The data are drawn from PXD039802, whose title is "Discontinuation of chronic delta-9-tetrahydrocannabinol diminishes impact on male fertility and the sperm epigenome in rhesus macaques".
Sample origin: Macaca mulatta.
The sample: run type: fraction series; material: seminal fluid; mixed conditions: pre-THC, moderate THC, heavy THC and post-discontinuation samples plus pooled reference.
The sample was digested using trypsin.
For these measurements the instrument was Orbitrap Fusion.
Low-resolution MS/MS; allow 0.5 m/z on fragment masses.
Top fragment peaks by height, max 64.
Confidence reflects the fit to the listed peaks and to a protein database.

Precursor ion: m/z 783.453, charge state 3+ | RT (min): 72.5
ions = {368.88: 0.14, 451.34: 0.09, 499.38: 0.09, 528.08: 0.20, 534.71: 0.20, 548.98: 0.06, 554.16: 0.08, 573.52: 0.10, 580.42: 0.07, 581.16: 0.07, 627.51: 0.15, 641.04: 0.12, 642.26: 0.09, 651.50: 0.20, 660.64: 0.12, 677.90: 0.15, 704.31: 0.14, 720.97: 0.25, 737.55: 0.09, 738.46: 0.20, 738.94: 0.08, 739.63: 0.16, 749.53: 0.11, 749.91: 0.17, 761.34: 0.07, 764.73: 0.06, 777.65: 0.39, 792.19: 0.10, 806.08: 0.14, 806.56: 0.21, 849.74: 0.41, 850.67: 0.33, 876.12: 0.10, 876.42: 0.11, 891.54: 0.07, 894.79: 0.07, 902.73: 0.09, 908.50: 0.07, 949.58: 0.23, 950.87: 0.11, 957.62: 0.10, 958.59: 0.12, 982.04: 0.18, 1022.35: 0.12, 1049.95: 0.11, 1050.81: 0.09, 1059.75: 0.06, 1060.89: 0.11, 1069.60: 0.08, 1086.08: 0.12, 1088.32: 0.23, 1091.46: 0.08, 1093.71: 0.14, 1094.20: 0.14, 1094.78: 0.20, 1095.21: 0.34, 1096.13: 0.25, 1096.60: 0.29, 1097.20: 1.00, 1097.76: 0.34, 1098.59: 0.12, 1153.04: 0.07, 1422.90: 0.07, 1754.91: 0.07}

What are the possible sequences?
1) (+304.21)-K(+304.21)LFGPEC(+57.02)GLSAEK(+304.21) [very high]

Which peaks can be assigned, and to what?
451.34: y1
499.38: b3^2+
528.08: b4^2+
534.71: y7^2+
580.42: y2
641.04: b6^2+
651.50: y3
720.97: b7^2+
737.55: b1
738.46: y4
749.53: b8^2+
777.65: p-H2O^3+
806.08: b9^2+
849.74: b10^2+
876.12: b11-H2O^2+
891.54: y6-NH3
908.50: y6
949.58: b12^2+
1422.90: b7-H2O